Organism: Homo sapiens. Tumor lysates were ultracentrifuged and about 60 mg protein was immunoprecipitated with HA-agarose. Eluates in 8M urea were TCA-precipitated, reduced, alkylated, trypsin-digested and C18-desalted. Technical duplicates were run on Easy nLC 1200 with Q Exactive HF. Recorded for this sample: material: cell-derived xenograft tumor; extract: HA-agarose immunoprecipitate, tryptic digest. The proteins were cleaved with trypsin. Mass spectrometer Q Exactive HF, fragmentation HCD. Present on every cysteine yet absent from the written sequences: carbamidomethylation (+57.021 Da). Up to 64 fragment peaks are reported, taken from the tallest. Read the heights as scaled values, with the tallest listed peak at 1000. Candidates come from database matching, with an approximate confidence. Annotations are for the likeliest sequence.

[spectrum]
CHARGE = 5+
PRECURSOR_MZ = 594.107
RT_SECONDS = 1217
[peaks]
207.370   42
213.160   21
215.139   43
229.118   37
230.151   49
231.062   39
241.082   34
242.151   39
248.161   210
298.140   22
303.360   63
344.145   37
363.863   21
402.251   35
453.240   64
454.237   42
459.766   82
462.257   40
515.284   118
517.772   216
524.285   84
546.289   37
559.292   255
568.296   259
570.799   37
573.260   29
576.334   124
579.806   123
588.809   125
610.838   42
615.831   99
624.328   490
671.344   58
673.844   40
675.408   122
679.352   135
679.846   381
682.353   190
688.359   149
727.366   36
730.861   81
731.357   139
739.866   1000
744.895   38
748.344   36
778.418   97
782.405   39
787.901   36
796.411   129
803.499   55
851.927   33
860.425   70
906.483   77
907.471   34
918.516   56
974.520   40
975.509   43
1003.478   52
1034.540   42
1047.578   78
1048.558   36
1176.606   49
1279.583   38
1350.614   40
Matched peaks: 739.866 = b13 2+ | 624.328 = y11 2+ | 679.846 = y12-NH3 2+ | 568.296 = b10 2+ | 559.292 = b10-H2O 2+ | 517.772 = b9 2+ | 248.161 = y2 | 682.353 = b12 2+ | 688.359 = y12 2+ | 731.357 = b13-NH3 2+ | 679.352 = y12-H2O 2+ | 796.411 = b14 2+ | 588.809 = y10 2+ | 576.334 = y5 | 579.806 = y10-H2O 2+ | 675.408 = y6 | 515.284 = y9-H2O 2+ | 615.831 = b11-H2O 2+ | 778.418 = b7 | 524.285 = y9 2+ | 459.766 = y8 2+ | 730.861 = b13-H2O 2+ | 1047.578 = y9 | 906.483 = b8 | 860.425 = b15 2+ | 918.516 = y8 | 803.499 = y7 | 230.151 = y2-H2O | 1176.606 = y10 | 215.139 = int. TL | 1034.540 = b9 | 673.844 = b12-NH3 2+ | 231.062 = int. DD | 242.151 = int. LQ | 744.895 = y13 2+ | 344.145 = int. LDD | 229.118 = int. LD | 787.901 = b14-NH3 2+ | 402.251 = y7 2+ | 907.471 = y16-H2O 2+ | 851.927 = b15-NH3 2+
Likeliest peptide: KALQEAHQQTLDDLQAEEDKVNTLTK (confident)
Intensity explained: 86%
Measured neutral mass: 2965.499 Da
Stretches of unproven order: K1-H7, L11-D12, N22-L24, T25-K26